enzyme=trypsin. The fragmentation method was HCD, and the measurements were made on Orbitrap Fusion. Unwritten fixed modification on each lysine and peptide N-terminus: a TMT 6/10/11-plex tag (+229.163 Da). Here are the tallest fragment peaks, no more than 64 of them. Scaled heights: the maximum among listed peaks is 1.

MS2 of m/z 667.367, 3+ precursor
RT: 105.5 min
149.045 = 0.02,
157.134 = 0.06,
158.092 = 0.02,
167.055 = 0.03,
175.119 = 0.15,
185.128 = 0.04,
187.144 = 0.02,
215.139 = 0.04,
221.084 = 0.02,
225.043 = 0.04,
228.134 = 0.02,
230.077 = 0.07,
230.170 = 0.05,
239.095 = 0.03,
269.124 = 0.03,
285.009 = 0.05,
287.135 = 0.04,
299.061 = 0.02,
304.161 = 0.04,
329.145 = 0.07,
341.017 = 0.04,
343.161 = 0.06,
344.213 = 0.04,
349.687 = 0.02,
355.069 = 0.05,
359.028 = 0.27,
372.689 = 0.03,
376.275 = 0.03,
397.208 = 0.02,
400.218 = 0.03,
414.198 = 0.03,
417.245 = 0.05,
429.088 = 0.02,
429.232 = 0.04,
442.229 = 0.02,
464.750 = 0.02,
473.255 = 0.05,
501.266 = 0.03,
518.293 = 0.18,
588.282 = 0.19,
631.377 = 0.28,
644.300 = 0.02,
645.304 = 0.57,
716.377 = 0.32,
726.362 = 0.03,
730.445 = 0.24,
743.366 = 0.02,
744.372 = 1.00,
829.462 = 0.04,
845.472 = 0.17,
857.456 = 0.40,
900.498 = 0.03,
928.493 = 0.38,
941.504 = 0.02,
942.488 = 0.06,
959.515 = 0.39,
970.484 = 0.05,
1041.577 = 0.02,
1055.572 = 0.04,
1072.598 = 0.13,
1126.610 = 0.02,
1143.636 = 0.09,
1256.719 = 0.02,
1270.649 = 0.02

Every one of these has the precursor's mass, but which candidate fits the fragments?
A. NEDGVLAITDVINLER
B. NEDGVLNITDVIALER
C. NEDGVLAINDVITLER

C - NEDGVLAINDVITLER.

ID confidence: 0.99
Ions assigned: 157.134 -> int LA-CO, 158.092 -> y1-NH3+, 175.119 -> y1+, 185.128 -> int LA, 187.144 -> int IT-CO, 215.139 -> int IT, 228.134 -> int IN, 230.077 -> int ND, 230.170 -> intact tag, 287.135 -> y2-NH3+, 304.161 -> y2+, 329.145 -> int NDV, 343.161 -> int IND, 344.213 -> b1+, 400.218 -> y3-NH3+, 414.198 -> int AIND, 417.245 -> y3+, 429.232 -> int DVIT, 442.229 -> int INDV, 473.255 -> b2+, 501.266 -> y4-NH3+, 518.293 -> y4+, 588.282 -> b3+, 631.377 -> y5+, 645.304 -> b4+, 716.377 -> a5+, 726.362 -> b5-H2O+, 730.445 -> y6+, 744.372 -> b5+, 829.462 -> a6+, 845.472 -> y7+, 857.456 -> b6+, 900.498 -> a7+, 928.493 -> b7+, 941.504 -> y8-H2O+, 942.488 -> y8-NH3+, 959.515 -> y8+, 1041.577 -> b8+, 1055.572 -> y9-NH3+, 1072.598 -> y9+, 1126.610 -> y10-NH3+, 1143.636 -> y10+, 1256.719 -> y11+, 1270.649 -> b10+